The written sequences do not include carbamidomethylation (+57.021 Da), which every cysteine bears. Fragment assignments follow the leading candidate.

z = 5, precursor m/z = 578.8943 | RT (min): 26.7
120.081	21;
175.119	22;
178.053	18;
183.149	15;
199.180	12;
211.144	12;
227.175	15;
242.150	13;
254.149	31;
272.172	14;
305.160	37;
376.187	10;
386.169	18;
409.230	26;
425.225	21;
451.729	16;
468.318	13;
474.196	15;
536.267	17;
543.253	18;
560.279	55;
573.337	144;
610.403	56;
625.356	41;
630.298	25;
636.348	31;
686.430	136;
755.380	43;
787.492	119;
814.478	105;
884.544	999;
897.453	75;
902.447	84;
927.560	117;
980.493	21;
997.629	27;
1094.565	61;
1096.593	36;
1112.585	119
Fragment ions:
m/z 175.119: y1
m/z 272.172: y2
m/z 425.225: y3
m/z 755.380: y6
m/z 902.447: y7
m/z 451.729: y7²⁺
m/z 1112.585: y9
m/z 409.230: y10³⁺
m/z 1094.565: y18²⁺
m/z 254.149: b3-H2O
m/z 120.081: immonium F
First choice: ASISTENFRPNFDVSIPLFSKDH(+15.99)PR, 0.35; or something else, 0.65
Observed mass: 2889.435 Da

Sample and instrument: Derived from Homo sapiens. Experimental condition: strain: FreeStyle 293-F; material: purified recombinant protein complex (EXT1-EXT2); genotype: co-expression of N-terminally truncated EXT1 and EXT2 (His-tagged, secreted); extract: in-gel trypsin digest. Cleaved with trypsin. The peptides were measured on Q Exactive.